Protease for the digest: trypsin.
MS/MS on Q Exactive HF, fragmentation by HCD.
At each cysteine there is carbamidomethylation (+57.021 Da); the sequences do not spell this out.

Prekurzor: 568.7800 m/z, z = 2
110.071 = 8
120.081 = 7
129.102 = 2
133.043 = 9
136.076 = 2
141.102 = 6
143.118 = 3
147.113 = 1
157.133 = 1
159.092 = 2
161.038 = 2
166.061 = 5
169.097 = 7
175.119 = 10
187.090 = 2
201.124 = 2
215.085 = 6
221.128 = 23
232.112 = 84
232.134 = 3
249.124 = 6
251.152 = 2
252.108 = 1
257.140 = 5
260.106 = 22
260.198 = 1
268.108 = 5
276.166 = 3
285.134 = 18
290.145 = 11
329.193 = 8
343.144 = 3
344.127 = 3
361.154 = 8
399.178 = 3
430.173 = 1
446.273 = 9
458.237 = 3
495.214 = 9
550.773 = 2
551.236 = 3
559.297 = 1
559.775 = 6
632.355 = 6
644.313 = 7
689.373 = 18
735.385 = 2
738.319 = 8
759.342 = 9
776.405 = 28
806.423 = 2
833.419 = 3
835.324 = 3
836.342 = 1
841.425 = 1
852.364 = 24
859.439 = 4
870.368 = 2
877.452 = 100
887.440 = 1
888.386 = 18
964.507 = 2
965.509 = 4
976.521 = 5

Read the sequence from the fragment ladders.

At charge 2+, a precursor m/z of 568.7800 gives a neutral mass of 1135.545 Da.

Starting from water plus a proton (19.018), the y series reads from the C-terminus:
y1 175.119: +156.101 = R
y2 276.166: +101.047 = T
y4 446.273: +170.107 = a gap that could be A + V, or G + L/I
y5 632.355: +186.082 = W
y6 689.373: +57.018 = G
y7 776.405: +87.032 = S
y8 877.452: +101.047 = T
y9 976.521: +99.069 = V
Beyond the last y ion, up to the whole peptide (MH+): 160.03 = C(+57.02)

Series: b; read from: N-terminus; start: a proton (1.007):
b2 260.106: +259.099 = a gap that could be C(+57.02) + V, or M + Q
b3 361.154: +101.048 = T

From these steps alone: CVTSGW[gap 170.107]TR.

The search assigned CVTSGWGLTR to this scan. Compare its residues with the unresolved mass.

The gap of 170.107 is GL, calculated 170.106.
Calculated mass 1135.544 Da; observed 1135.545 Da.

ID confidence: confident, 99%
Peak identities: a1 133.043, imm(W) 159.092, y1 175.119, int. VT 201.124, a2 232.112, b2 260.106, y2 276.166, b3-H2O 343.144, b3 361.154, b4-H2O 430.173, y4 446.273, int. WGLT 458.237, prec-H2O²⁺ 559.775, y5 632.355, y6 689.373, y7 776.405, y8-H2O 859.439, y8 877.452, y9 976.521